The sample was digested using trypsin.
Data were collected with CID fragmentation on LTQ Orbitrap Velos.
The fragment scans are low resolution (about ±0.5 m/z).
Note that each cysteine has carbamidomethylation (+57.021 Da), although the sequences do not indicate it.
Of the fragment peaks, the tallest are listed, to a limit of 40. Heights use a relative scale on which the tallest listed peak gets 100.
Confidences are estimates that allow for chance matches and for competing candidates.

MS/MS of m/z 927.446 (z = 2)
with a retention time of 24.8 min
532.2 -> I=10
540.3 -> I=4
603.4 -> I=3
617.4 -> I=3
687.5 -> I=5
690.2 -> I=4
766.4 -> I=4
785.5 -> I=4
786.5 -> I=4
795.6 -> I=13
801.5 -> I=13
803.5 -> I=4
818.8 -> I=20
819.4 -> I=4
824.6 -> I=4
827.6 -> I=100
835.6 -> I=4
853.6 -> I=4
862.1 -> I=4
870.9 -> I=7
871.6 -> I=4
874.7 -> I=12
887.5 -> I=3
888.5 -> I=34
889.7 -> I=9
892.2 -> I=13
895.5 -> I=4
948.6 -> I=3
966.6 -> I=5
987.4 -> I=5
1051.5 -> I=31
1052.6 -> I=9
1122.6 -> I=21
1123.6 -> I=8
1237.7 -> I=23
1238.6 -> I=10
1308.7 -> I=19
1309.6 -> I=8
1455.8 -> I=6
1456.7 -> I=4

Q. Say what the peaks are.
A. 540.3: y(5), 687.5: y(6), 801.5: y(7), 888.5: y(8), 1051.5: y(9), 1122.6: y(10), 1237.7: y(11), 1308.7: y(12), 1455.8: y(13), 827.6: y(15) 2+, 617.4: b(6), 803.5: b(8), 966.6: b(9), 871.6: y(8)-NH3, 818.8: y(15)-H2O 2+, 862.1: y(16)-H2O 2+, 785.5: b(8)-H2O, 948.6: b(9)-H2O, 889.7: y(8) M+1, 1052.6: y(9) M+1, 1123.6: y(10) M+1, 1238.6: y(11) M+1, 1309.6: y(12) M+1, 1456.7: y(13) M+1

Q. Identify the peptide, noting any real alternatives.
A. ISPTFADAYSNM[+15.9949]GNTLK[+8.0142]
Estimated probability: 99%

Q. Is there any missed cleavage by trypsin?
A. No missed cleavages.